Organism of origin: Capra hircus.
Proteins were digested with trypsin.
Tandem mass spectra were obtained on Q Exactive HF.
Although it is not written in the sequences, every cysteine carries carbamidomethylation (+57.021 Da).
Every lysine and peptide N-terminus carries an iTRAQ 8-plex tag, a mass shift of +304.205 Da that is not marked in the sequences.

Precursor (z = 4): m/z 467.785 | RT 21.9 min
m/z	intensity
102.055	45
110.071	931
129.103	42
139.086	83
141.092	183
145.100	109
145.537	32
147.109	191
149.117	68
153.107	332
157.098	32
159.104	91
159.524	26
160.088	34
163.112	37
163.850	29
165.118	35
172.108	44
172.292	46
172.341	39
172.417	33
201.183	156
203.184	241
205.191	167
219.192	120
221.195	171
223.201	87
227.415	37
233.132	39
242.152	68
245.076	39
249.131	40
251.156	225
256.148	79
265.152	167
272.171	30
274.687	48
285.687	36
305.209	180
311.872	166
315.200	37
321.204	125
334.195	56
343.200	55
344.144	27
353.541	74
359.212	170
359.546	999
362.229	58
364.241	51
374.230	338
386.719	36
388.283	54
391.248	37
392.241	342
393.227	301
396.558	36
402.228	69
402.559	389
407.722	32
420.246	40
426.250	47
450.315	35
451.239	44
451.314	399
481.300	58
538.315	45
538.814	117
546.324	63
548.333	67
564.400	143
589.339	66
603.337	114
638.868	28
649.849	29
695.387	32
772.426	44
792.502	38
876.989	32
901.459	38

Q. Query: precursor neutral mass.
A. The calculation (m/z − 1.00728) × 4 returns 1867.111 Da.

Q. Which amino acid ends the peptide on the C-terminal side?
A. Lysine [K].

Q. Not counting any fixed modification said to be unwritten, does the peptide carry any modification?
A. No, none to report.

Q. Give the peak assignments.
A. y1 +K = 451.31, y2 +I = 564.40, y4 +EV = 792.50, b1 +S = 392.24, b2^2 +H = 265.15, b3^2 +K = 481.30, b3^3 = 321.20, b4^2 +D = 538.81, b4^3 = 359.55, b5^2 +E = 603.34, b5^3 = 402.56, b2-H2O^2 = 256.15, a1 = 364.24, int. DE = 245.08, int. DEV = 344.14, int. KD = 548.33, imm. E = 102.06, imm. H = 110.07, whole tag = 305.21

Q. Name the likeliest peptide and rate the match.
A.
1. SHKDEVIK | highly likely, 95%

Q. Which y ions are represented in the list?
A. y1, y2 and y4.

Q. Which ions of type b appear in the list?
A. b1, b2, b3, b4 and b5.